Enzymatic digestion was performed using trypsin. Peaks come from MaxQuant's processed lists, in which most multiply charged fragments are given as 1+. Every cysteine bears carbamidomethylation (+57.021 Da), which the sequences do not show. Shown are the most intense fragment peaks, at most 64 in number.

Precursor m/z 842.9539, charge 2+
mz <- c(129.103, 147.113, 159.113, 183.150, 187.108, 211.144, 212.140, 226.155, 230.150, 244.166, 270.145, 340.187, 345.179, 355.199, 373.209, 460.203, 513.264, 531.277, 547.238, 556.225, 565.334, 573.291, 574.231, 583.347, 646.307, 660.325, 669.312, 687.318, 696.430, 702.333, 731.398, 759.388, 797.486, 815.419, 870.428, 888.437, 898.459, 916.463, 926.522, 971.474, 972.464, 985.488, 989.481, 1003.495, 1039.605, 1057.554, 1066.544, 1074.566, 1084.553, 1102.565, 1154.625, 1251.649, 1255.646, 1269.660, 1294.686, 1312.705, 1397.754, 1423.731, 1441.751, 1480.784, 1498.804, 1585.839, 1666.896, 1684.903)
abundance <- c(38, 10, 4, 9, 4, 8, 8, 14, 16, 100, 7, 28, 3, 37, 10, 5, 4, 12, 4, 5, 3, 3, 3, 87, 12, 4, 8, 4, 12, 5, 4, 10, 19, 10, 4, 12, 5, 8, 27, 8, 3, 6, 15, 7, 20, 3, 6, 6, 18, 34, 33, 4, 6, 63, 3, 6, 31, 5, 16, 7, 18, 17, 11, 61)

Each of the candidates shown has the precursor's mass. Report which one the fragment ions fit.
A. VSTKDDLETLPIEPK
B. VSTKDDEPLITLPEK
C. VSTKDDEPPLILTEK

A, which is VSTKDDLETLPIEPK. Matching the b and y ions to the spectrum gives 22 for A, 13 for B and 10 for C.

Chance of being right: 0.99
Marked peaks:
147.113: y_1
244.166: y_2
373.209: y_3
583.347: y_5
696.430: y_6
797.486: y_7
926.522: y_8
1039.605: y_9
1154.625: y_10
1269.660: y_11
1397.754: y_12
1498.804: y_13
1585.839: y_14
187.108: b_2
531.277: b_5
646.307: b_6
759.388: b_7
888.437: b_8
989.481: b_9
1102.565: b_10
1312.705: b_12
1441.751: b_13
129.103: y_1-H2O
226.155: y_2-H2O
355.199: y_3-H2O
565.334: y_5-H2O
1251.649: y_11-H2O
1480.784: y_13-H2O
270.145: b_3-H2O
513.264: b_5-H2O
870.428: b_8-H2O
971.474: b_9-H2O
1084.553: b_10-H2O
1294.686: b_12-H2O
1423.731: b_13-H2O
159.113: a_2
731.398: a_7
1074.566: a_10
1684.903: prec
183.150: LP-CO internal
211.144: LP internal
212.140: TK-H2O internal
230.150: TK internal
340.187: PIE internal
345.179: TKD internal
460.203: TKDD internal